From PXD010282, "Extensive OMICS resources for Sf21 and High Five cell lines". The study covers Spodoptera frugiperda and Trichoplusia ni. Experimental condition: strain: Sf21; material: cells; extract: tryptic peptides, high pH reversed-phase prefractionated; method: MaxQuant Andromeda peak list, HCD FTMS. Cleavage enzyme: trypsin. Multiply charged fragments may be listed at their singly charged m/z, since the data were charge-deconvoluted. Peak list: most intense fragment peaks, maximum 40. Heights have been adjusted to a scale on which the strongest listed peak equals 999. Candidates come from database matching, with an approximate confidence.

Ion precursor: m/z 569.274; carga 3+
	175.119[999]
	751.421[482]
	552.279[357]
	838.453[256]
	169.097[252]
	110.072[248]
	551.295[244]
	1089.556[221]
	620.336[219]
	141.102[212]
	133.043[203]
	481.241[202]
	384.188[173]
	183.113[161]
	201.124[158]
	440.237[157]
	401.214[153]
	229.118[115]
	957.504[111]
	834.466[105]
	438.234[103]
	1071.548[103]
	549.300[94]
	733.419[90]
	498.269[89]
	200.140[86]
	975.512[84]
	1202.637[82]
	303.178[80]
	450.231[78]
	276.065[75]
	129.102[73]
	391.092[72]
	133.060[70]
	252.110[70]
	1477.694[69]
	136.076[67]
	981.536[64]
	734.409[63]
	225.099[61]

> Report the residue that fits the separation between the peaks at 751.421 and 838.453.
The interval measures 87.032 and matches serine (S), residue mass 87.032.

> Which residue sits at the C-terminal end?
Arginine (R)

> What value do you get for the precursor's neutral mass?
1704.800 Da, where the mass equals 3 times (m/z − 1.00728).

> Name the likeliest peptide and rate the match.
#1 LDDC[+57.0215]LGGHSPTIHQR (prob. 99%)

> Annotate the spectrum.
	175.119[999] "y1"
	751.421[482] "y6"
	552.279[357] "?"
	838.453[256] "y7"
	169.097[252] "?"
	110.072[248] "immonium H"
	551.295[244] "?"
	1089.556[221] "y10"
	620.336[219] "?"
	141.102[212] "?"
	133.043[203] "immonium C(cam)"
	481.241[202] "?"
	384.188[173] "?"
	183.113[161] "?"
	201.124[158] "a2"
	440.237[157] "y3"
	401.214[153] "?"
	229.118[115] "b2"
	957.504[111] "y8-H2O"
	834.466[105] "?"
	438.234[103] "?"
	1071.548[103] "y10-H2O"
	549.300[94] "?"
	733.419[90] "?"
	498.269[89] "?"
	200.140[86] "?"
	975.512[84] "y8"
	1202.637[82] "y11"
	303.178[80] "y2"
	450.231[78] "?"
	276.065[75] "int DC[+57.0215]"
	129.102[73] "?"
	391.092[72] "int DDC[+57.0215]"
	133.060[70] "?"
	252.110[70] "int GGH"
	1477.694[69] "y13"
	136.076[67] "?"
	981.536[64] "?"
	734.409[63] "?"
	225.099[61] "int HS"

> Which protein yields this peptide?
Paired amphipathic helix protein Sin3b (LOC118279619, A0A9R0E3A9, Spodoptera frugiperda), residues 815 to 829 (not unique: other genes encoding it, 3).

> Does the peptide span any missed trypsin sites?
None were missed.

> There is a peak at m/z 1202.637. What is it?
The ion y11 gives the peak at m/z 1202.637; it corresponds to the last 11 residues (LGGHSPTIHQR), charge 1+.

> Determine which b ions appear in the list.
b2.